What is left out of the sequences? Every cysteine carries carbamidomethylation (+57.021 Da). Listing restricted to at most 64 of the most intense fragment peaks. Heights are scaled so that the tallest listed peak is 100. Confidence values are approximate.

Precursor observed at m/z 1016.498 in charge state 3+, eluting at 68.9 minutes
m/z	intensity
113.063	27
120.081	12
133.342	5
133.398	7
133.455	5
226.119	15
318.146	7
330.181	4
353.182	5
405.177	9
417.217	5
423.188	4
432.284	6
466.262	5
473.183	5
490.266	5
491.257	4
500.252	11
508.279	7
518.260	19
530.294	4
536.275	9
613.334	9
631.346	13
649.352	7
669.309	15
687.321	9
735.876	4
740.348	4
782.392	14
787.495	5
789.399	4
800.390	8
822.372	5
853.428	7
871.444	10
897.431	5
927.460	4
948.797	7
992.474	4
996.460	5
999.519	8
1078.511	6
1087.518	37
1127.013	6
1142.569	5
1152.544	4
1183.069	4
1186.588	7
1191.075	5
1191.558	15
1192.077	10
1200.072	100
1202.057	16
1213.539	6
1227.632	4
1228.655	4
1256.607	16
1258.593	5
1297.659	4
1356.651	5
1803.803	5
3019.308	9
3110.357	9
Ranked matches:
  TSFSLLPQPSSVMLEEDHKVEESCAVK (prob. 90%)
PTMs: only the fixed ones | Calculated monoisotopic mass: 3046.4627 Da | Backbone bonds with an ion: 8 of 26 | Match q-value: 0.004 | Order not fixed by the main ion series: T1-F3, P7-Q8, P9-V12, M13-D17, H18-V20, E21-K27
Ion assignments: 1200.072 = y21^2, 1087.518 = y19^2, 518.260 = b5-H2O, 1256.607 = y22^2, 226.119 = int. PQ, 1191.558 = y21-NH3^2, 631.346 = b6-H2O, 120.081 = imm F, 536.275 = b5, 405.177 = b4-H2O, 649.352 = b6, 1186.588 = y10, 508.279 = a5, 318.146 = b3-H2O, 1078.511 = y19-H2O^2, 1356.651 = y24^2, 1191.075 = y21-H2O^2, 1803.803 = y15, 822.372 = y7, 1227.632 = b12-NH3, 423.188 = b4

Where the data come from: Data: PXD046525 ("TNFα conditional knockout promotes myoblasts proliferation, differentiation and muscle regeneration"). This sample is of Mus musculus origin. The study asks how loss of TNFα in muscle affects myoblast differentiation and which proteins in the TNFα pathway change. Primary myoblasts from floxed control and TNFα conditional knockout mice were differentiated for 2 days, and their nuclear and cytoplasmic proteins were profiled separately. Digestion was done with trypsin. Precursors were fragmented using HCD; instrument: Orbitrap Exploris 480.